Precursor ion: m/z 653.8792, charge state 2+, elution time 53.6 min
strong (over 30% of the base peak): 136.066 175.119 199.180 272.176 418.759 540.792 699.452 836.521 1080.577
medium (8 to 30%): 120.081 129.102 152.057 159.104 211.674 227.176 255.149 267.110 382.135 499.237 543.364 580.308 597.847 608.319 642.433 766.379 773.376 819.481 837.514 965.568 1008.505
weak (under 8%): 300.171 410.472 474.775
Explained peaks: {"y1 +R": 175.119, "y5": 543.364, "y6 +V": 642.433, "y7 +G": 699.452, "y8 +H": 836.521, "y8^2": 418.759, "y10 +DE": 1080.577, "y10^2": 540.792, "b2 +LI": 227.176, "y8-NH3": 819.481, "y9-NH3^2": 474.775, "a2": 199.180, "internal EH": 267.110, "internal DEH": 382.135}
Best candidate: LIDEHGVAALLR
Confidence: secure, 99%
Could also be: -
Modifications: none; Molecular formula: C58H99N17O17; Precursor error: +2.6 ppm; Matched intensity: 61%; Bond coverage: 6 of 11; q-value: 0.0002; Protein match: Arginase (arcB, P0A2Y1); Residues: 197-208; Taxon: Brucella abortus; Order not fixed by the main ion series: D3-E4, A8-L11

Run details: Derived from Brucella abortus. Sample conditions: strain: 104-M; material: cells. The digestion used trypsin. Measured on Q Exactive.